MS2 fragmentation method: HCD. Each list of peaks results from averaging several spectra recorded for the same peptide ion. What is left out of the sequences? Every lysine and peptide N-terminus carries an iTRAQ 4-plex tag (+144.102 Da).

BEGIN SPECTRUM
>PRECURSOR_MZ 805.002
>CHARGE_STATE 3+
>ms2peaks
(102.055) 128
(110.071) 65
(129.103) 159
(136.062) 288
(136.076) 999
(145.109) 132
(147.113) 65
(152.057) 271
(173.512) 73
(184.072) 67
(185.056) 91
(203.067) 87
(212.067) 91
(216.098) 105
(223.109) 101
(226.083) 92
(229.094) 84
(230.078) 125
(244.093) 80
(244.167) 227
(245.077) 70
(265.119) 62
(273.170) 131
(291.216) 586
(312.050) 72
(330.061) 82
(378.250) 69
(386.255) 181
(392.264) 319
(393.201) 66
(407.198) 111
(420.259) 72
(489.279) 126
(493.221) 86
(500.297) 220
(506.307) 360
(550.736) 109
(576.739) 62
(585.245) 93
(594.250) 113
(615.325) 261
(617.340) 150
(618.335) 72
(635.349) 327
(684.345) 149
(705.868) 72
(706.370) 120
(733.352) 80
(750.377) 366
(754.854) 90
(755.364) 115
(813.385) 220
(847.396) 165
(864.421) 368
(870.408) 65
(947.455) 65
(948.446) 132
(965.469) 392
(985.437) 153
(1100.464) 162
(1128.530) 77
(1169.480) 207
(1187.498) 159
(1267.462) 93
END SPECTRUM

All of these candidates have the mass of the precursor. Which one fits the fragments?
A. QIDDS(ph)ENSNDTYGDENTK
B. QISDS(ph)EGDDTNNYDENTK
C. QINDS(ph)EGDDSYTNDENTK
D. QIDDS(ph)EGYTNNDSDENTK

C - QINDS(ph)EGDDSYTNDENTK.

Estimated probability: 99%
Peak assignments:
Imm-Y 136.076
y(1) 291.216
y(7) 965.469
y(6) 864.421
y(5) 750.377
y(3) 506.307
y(4) 635.349
y(2) 392.264
b(4) 615.325
b(3) 500.297
b(6)-H3PO4 813.385
b(2) 386.255
y(6)-NH3 847.396
b(9)-H3PO4 1100.464
b(10)-H3PO4 1187.498
b(8)-H3PO4 985.437
y(4)-H2O 617.340
b(5)-H3PO4 684.345
y(7)-NH3 948.446
tag ion 145.109
b(1) 273.170
Imm-E 102.055
y(3)-NH3 489.279
ND internal 230.078
TN internal 216.098
b(10)-H2O 1267.462
EN-H2O internal 226.083
DS-H2O internal 185.056
DS internal 203.067
EN internal 244.093
y(5)-NH3 733.352
y(8) 1128.530
y(4)-H2O isotope 618.335
DE internal 245.077
y(7)-H2O 947.455
b(7)-H3PO4 870.408
YT internal 265.119